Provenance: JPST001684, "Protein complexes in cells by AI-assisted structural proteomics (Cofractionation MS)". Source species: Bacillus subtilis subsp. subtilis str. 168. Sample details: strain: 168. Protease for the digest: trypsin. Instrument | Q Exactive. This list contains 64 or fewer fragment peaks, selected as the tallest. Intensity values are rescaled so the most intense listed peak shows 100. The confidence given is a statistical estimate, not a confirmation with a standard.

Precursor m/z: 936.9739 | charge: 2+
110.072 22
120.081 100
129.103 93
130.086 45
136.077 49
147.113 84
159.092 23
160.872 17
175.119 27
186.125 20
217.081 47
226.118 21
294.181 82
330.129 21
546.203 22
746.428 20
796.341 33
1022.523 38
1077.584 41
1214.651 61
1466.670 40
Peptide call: SEEEAIHLLWEEIFK (99%)
Mods: none; Molecular formula: C87H129N19O27; Theoretical neutral mass: 1871.9305 Da; Error: +1.4 ppm; Share of listed intensity explained: 83%; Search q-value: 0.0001; Species: Bacillus subtilis; Observed mass: 1871.933 Da; Order not fixed by the main ion series: S1-E2, E3-A5, W10-E12
Assigned peaks: 147.11 = y1, 294.18 = y2, 1077.58 = y8, 1214.65 = y9, 217.08 = b2, 546.20 = b5, 796.34 = b7, 1022.52 = b9, 1466.67 = b12, 129.10 = y1-H2O, 130.09 = y1-NH3, 330.13 = int. EEA, 110.07 = H immonium, 120.08 = F immonium, 159.09 = W immonium